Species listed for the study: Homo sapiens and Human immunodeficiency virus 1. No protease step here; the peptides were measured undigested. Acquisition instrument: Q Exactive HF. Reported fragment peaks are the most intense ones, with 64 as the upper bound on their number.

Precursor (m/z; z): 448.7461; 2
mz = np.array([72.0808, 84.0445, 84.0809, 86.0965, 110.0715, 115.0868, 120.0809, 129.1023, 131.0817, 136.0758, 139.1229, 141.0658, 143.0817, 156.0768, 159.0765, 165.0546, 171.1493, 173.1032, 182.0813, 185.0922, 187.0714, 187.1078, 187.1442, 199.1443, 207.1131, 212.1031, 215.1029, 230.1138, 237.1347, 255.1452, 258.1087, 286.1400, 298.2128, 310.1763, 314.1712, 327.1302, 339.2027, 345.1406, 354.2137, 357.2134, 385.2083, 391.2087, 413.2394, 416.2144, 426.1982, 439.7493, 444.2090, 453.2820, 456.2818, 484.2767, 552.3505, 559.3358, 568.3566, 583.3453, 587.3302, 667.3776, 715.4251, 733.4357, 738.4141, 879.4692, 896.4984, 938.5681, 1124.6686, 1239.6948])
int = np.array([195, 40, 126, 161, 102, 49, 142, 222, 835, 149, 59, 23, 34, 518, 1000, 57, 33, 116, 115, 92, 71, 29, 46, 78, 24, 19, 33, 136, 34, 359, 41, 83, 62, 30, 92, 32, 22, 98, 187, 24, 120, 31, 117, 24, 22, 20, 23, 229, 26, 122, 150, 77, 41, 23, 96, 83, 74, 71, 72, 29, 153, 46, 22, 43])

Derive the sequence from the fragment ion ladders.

In neutral form, the 2+ precursor at m/z 448.7461 has a mass of 895.478 Da.

We read the y series from the C-terminus, starting from water plus a proton (19.018):
y1 156.0768: +137.0590 = H
y2 255.1452: +99.0684 = V
y3 354.2137: +99.0685 = V
y4 453.2820: +99.0683 = V
y5 552.3505: +99.0685 = V
y6 667.3776: +115.0271 = D
y7 738.4141: +71.0365 = A
Gap between the last y ion and the whole peptide (MH+): 158.07 = a gap that could be A + S, or G + T

Take a proton (1.007) as the start and read the b series from the N-terminus:
b2 159.0765: +158.0692 = a gap that could be A + S, or G + T
b3 230.1138: +71.0373 = A
b4 345.1406: +115.0268 = D
b5 444.2090: +99.0684 = V

So far the sequence reads <158.0692>ADVVVVH, with masses in place of the unread parts.

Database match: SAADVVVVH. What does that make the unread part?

158.0692 = SA (calculated 158.069)
Total: 895.476 Da calculated, 895.478 Da from the precursor.

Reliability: 99%
Interpreted peaks:
ion	m/z
y(1)	156.0768
y(2)	255.1452
y(3)	354.2137
y(4)	453.2820
y(5)	552.3505
y(6)	667.3776
y(7)	738.4141
b(2)	159.0765
b(3)	230.1138
b(4)	345.1406
b(5)	444.2090
y(2)-H2O	237.1347
b(2)-H2O	141.0658
b(3)-H2O	212.1031
b(4)-H2O	327.1302
b(5)-H2O	426.1982
a(2)	131.0817
a(5)	416.2144
int(AA-CO)	115.0868
int(AA)	143.0817
int(VV-CO)	171.1493
int(AD)	187.0714
int(DV-CO)	187.1078
int(VV)	199.1443
int(DV)	215.1029
int(AAD)	258.1087
int(ADV)	286.1400
int(VVV)	298.2128
int(DVV)	314.1712
int(ADVV)	385.2083
int(DVVV)	413.2394
imm V	72.0808
imm H	110.0715